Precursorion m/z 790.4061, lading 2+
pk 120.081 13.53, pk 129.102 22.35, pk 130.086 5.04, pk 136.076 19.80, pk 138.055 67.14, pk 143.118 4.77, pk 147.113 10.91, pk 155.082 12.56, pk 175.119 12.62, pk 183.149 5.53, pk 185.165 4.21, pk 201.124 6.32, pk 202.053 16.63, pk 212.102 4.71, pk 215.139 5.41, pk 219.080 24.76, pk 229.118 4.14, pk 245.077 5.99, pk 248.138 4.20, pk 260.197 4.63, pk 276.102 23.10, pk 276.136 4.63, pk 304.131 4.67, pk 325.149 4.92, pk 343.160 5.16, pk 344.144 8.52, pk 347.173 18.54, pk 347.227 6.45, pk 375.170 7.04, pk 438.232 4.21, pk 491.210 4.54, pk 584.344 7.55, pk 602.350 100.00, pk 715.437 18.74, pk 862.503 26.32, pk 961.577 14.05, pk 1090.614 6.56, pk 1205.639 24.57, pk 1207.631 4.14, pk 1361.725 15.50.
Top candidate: no confident match

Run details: Recorded for this sample: organism: Metallosphaera javensis and Candidatus Micrarchaeota ARM-1; material: whole cells; treatment: co-culture with symbiont ARM-1. The sample was digested using trypsin. The fragmentation method was HCD, and the measurements were made on Orbitrap Exploris 480.